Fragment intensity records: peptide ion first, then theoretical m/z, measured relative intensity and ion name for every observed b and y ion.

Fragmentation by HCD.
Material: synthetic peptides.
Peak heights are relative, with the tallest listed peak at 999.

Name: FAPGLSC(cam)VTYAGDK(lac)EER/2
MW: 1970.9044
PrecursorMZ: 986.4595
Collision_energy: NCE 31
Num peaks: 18
175.119 334 y1
219.113 164 b2
304.162 200 y2
373.187 64 b4
433.204 45 y3
486.271 127 b5
573.303 9 b6
633.320 384 y4
700.312 12 y11^2
748.347 71 y5
805.369 345 y6
828.880 25 y14^2
834.882 170 b15^2
876.406 698 y7
1039.469 475 y8
1140.517 999 y9
1239.585 337 y10
1656.753 41 y14

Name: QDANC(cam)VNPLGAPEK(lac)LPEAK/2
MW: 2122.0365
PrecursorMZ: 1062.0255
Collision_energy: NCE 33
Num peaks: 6
218.150 210 y2
444.245 999 y4
557.329 153 y5
983.541 675 y8
1111.599 282 y10
1321.736 705 y12

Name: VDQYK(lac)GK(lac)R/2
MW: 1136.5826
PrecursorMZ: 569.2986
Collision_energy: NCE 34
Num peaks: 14
175.119 412 y1
215.103 204 b2
316.690 65 y4^2
343.161 252 b3
375.235 74 y2
398.222 45 y5^2
432.257 999 y3
462.251 11 y6^2
506.225 36 b4
632.373 787 y4
706.341 16 b5
795.436 849 y5
923.495 402 y6
1038.521 533 y7